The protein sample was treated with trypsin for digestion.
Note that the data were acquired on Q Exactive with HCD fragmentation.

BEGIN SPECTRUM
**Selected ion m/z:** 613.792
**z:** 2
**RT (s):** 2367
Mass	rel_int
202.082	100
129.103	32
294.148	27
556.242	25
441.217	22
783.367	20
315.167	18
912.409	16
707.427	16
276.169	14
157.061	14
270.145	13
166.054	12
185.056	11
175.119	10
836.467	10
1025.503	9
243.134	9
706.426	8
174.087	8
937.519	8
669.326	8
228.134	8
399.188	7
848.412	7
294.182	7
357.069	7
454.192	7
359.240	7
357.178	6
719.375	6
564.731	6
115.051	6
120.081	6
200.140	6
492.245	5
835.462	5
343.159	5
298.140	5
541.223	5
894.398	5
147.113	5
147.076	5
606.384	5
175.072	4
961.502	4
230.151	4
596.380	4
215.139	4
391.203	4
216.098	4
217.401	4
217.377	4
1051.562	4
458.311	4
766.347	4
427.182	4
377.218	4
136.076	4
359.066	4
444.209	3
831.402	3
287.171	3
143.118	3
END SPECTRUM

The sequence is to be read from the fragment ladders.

With a charge of 2+, the precursor at m/z 613.792 amounts to 1225.569 Da as a neutral molecule.

y series read C-terminus first; origin at water plus a proton (19.018):
y1 166.054: +147.036 = M(+15.99)
y2 294.148: +128.094 = K
y3 441.217: +147.069 = F
y4 556.242: +115.025 = D
y5 669.326: +113.084 = L/I
y6 783.367: +114.041 = N
y7 912.409: +129.042 = E
y8 1025.503: +113.094 = L/I
From: last y ion; to: whole peptide (MH+); difference: 201.07 = a gap, perhaps N + S

b ladder, read from the N-terminal end, beginning with a proton (1.007):
b2 202.082: +201.075 = a gap, perhaps N + S
b3 315.167: +113.085 = L/I
b4 444.209: +129.042 = E

Partial sequence: <gap 201.075>LENLDFKM[Oxidation]. Read L as L or I.

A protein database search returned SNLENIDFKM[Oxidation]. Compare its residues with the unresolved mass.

201.075 = SN (calculated 201.075)
Whole peptide: calculated 1225.565 Da, measured 1225.569.

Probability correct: 0.99
Fragment annotation:
* 120.081 = imm(F)
* 166.054 = y1
* 174.087 = a2
* 185.056 = b2-NH3
* 200.140 = internal NL-CO
* 202.082 = b2
* 215.139 = internal LE-CO
* 228.134 = internal NL
* 230.151 = y2-CH4SO
* 243.134 = internal LE
* 276.169 = internal FK
* 287.171 = a3
* 294.148 = y2
* 298.140 = b3-NH3
* 315.167 = b3
* 343.159 = internal NID
* 357.178 = internal NLE
* 377.218 = y3-CH4SO
* 427.182 = b4-NH3
* 441.217 = y3
* 444.209 = b4
* 492.245 = y4-CH4SO
* 541.223 = b5-NH3
* 556.242 = y4
* 669.326 = y5
* 719.375 = y6-CH4SO
* 766.347 = y6-NH3
* 783.367 = y6
* 848.412 = y7-CH4SO
* 894.398 = y7-H2O
* 912.409 = y7
* 961.502 = y8-CH4SO
* 1025.503 = y8